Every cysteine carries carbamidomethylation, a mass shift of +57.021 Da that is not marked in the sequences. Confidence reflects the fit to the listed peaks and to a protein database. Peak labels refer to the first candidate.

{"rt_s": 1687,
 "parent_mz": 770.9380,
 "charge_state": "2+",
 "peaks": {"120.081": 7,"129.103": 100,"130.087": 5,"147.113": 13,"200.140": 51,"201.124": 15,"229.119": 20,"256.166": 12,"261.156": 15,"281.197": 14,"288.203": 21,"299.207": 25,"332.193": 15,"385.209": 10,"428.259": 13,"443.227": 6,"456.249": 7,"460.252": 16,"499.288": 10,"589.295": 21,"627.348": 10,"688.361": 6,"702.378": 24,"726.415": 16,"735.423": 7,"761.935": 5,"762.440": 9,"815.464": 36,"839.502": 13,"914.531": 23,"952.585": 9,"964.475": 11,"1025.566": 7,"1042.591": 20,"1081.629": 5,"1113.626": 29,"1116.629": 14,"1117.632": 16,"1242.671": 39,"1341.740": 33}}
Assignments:
y1+ +K 147.113
y2+ +N 261.156
y3+ +A 332.193
y4+ +Q 460.252
y5+ +E 589.295
y6+ +I 702.378
y7+ +I 815.464
y8+ +V 914.531
y9+ +Q 1042.591
y10+ +A 1113.626
y11+ +E 1242.671
y12+ +V 1341.740
y13++ +K 735.423
b2+ +AK 200.140
b3+ +V 299.207
b5+ +EA 499.288
b6+ +Q 627.348
b7+ +V 726.415
b8+ +I 839.502
b9+ +I 952.585
b10+ +E 1081.629
y1-H2O+ 129.103
y1-NH3+ 130.087
y4-NH3+ 443.227
y9-NH3+ 1025.566
b3-H2O+ 281.197
parent-H2O++ 761.935
internal-VE-CO 201.124
internal-VE 229.119
parent-H2O++ isotope 762.440
Proposed sequence: AKVEAQVIIEQANK (confidence 0.99)
Mods: none
Monoisotopic mass: 1539.8621 Da
Precursor error: -0.4 ppm
Intensity explained: 84%
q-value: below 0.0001
Protein: ATP synthase subunit b (atpF, Q7NA90)
Species: Photorhabdus laumondii
Observed mass: 1539.861 Da

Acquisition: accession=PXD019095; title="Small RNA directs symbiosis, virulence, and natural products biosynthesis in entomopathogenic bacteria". The material is from Photorhabdus laumondii. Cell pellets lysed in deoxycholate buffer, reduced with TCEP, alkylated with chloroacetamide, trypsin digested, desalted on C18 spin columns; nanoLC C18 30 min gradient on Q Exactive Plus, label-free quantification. Proteins were proteolysed with trypsin.